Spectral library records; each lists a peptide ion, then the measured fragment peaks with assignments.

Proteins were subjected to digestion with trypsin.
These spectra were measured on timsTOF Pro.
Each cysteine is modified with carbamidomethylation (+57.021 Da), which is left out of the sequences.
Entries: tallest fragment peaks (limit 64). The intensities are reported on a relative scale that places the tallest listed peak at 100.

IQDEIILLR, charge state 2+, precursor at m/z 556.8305
mass=273.161;height=4
mass=289.203;height=3
mass=340.258;height=3 (IIL internal)
mass=355.120;height=3 (QDE-H2O internal)
mass=358.160;height=3 (DEI internal)
mass=365.115;height=3
mass=373.133;height=6 (QDE internal)
mass=383.264;height=4
mass=384.257;height=9 (y3-NH3)
mass=399.219;height=4
mass=401.282;height=10 (y3)
mass=417.234;height=3
mass=424.700;height=4
mass=441.194;height=6
mass=451.680;height=3
mass=456.245;height=3
mass=458.712;height=3
mass=491.284;height=5 (y8-H2O(2+))
mass=492.276;height=3
mass=497.226;height=3
mass=498.344;height=3
mass=501.296;height=3
mass=514.365;height=30 (y4)
mass=524.345;height=3
mass=524.360;height=3
mass=530.353;height=3
mass=535.840;height=3
mass=536.280;height=4
mass=539.810;height=6
mass=543.273;height=4
mass=548.838;height=3
mass=568.272;height=3
mass=571.291;height=5
mass=579.234;height=3
mass=583.272;height=3
mass=584.326;height=5
mass=594.424;height=3
mass=598.382;height=2
mass=610.350;height=4
mass=612.358;height=3
mass=626.243;height=3
mass=627.450;height=27 (y5)
mass=667.346;height=3
mass=670.461;height=5
mass=681.385;height=2
mass=702.368;height=4
mass=713.445;height=5
mass=724.909;height=4
mass=738.475;height=3 (y6-H2O)
mass=756.465;height=5
mass=756.488;height=29 (y6)
mass=757.478;height=8
mass=812.464;height=3
mass=829.498;height=3
mass=853.501;height=3 (y7-H2O)
mass=871.516;height=100 (y7)
mass=874.543;height=3
mass=908.025;height=3
mass=955.589;height=3
mass=966.568;height=3
mass=982.545;height=21 (y8-NH3)
mass=998.597;height=3
mass=999.575;height=20 (y8)
mass=1010.570;height=3
Estimated confidence: 99%

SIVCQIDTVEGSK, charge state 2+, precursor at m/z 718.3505
mass=235.102;height=19
mass=246.125;height=17
mass=260.104;height=19
mass=266.182;height=21
mass=303.173;height=16
mass=323.094;height=27
mass=323.222;height=18
mass=337.178;height=26
mass=365.652;height=17
mass=388.158;height=17 (VCQ internal)
mass=432.185;height=16
mass=445.148;height=19
mass=445.193;height=21
mass=451.236;height=16
mass=468.241;height=18
mass=471.195;height=16
mass=477.248;height=21
mass=479.226;height=17
mass=487.672;height=21
mass=497.223;height=26
mass=504.236;height=17
mass=519.273;height=18 (y5)
mass=527.257;height=17
mass=532.143;height=18
mass=542.277;height=18
mass=548.241;height=17
mass=556.259;height=16
mass=558.699;height=19
mass=560.250;height=16 (y10-NH3(2+))
mass=568.760;height=46 (y10(2+))
mass=569.280;height=18
mass=579.683;height=16
mass=588.271;height=22 (b5)
mass=590.813;height=50
mass=595.770;height=18
mass=609.783;height=26 (y11-NH3(2+))
mass=618.287;height=33
mass=618.301;height=17 (y11(2+))
mass=618.777;height=20
mass=620.302;height=26
mass=629.375;height=47
mass=651.234;height=18
mass=652.311;height=16
mass=657.255;height=32
mass=666.263;height=16
mass=682.326;height=16
mass=697.757;height=22
mass=702.676;height=23
mass=703.751;height=21
mass=709.233;height=20
mass=709.297;height=23
mass=709.348;height=22 (p-H2O(2+))
mass=726.426;height=100
mass=735.344;height=58 (y7)
mass=839.297;height=30
mass=848.424;height=40 (y8)
mass=884.036;height=22
mass=888.148;height=17
mass=900.410;height=18 (b8-NH3)
mass=941.383;height=52
mass=976.482;height=39 (y9)
mass=978.486;height=16
mass=1136.517;height=69 (y10)
mass=1236.599;height=18
Estimated confidence: 99%

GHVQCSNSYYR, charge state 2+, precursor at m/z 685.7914
mass=294.156;height=22 (b3)
mass=324.135;height=18
mass=361.167;height=16
mass=366.647;height=18
mass=393.104;height=18
mass=439.147;height=29
mass=480.110;height=17
mass=491.148;height=17
mass=496.195;height=24
mass=514.262;height=29
mass=545.208;height=20
mass=567.724;height=23
mass=579.290;height=38
mass=589.243;height=16
mass=590.235;height=28 (b10-NH3(2+))
mass=594.778;height=21
mass=613.720;height=34
mass=615.832;height=22
mass=624.261;height=17
mass=630.238;height=21
mass=631.275;height=16
mass=643.235;height=16
mass=643.255;height=22
mass=648.277;height=24 (y10-H2O(2+))
mass=652.818;height=26
mass=656.340;height=17
mass=657.268;height=18
mass=657.284;height=22 (y10(2+))
mass=657.788;height=38
mass=662.300;height=21
mass=664.074;height=23
mass=664.317;height=21
mass=664.794;height=21
mass=668.769;height=27
mass=668.785;height=20
mass=669.268;height=35 (b6)
mass=676.783;height=26 (p-H2O(2+))
mass=677.016;height=22
mass=677.313;height=39
mass=677.767;height=40
mass=678.806;height=17
mass=678.822;height=16
mass=683.865;height=16
mass=687.846;height=26
mass=691.029;height=23
mass=696.171;height=17
mass=699.087;height=16
mass=702.306;height=22 (y5)
mass=703.320;height=18
mass=783.303;height=20 (b7)
mass=784.353;height=20
mass=789.342;height=22 (y6)
mass=790.333;height=20
mass=790.346;height=22 (y6 13C)
mass=807.311;height=18
mass=949.361;height=28 (y7)
mass=950.367;height=39
mass=1012.427;height=27
mass=1077.429;height=71 (y8)
mass=1078.428;height=100
mass=1095.408;height=16
mass=1176.487;height=44
mass=1176.510;height=27 (y9)
mass=1178.528;height=27
Estimated confidence: 98%

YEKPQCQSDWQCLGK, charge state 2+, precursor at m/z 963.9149
mass=293.110;height=21 (b2)
mass=421.206;height=36 (b3)
mass=423.192;height=8
mass=469.215;height=11
mass=477.246;height=19 (y4)
mass=518.257;height=14 (b4)
mass=532.692;height=7
mass=568.728;height=8 (b9(2+))
mass=588.269;height=13 (y5-NH3)
mass=602.169;height=8
mass=605.303;height=8 (y5)
mass=606.306;height=15
mass=642.292;height=13
mass=647.303;height=8
mass=670.261;height=11
mass=677.190;height=9
mass=699.804;height=8
mass=716.257;height=30 (PQCQSD internal)
mass=717.246;height=8
mass=734.794;height=17
mass=745.308;height=13 (y12-NH3(2+))
mass=753.824;height=26 (y12(2+))
mass=754.318;height=38
mass=791.384;height=64 (y6)
mass=792.172;height=10
mass=793.388;height=25
mass=800.839;height=13
mass=806.342;height=20 (b6)
mass=806.820;height=10
mass=809.350;height=19 (y13-NH3(2+))
mass=817.368;height=8
mass=817.867;height=72 (y13(2+))
mass=818.367;height=100 (y13(2+) 13C)
mass=819.351;height=15
mass=832.133;height=8
mass=892.363;height=15
mass=918.911;height=8
mass=935.413;height=14
mass=947.294;height=7
mass=954.909;height=9 (p-H2O(2+))
mass=955.387;height=11
mass=955.408;height=59 (p-NH3(2+))
mass=965.861;height=25
mass=966.111;height=7
mass=966.188;height=9
mass=966.297;height=11
mass=966.537;height=8
mass=966.892;height=10
mass=967.076;height=20
mass=967.201;height=13
mass=967.334;height=14
mass=967.613;height=7
mass=967.751;height=13
mass=967.983;height=8
mass=968.055;height=11
mass=993.436;height=28 (y8)
mass=1021.434;height=12 (b8)
mass=1121.494;height=14 (y9)
mass=1136.466;height=19 (b9)
mass=1281.528;height=9 (y10)
mass=1283.531;height=9
mass=1506.635;height=16 (y12)
mass=1507.640;height=34
mass=1557.021;height=9
Estimated confidence: 99%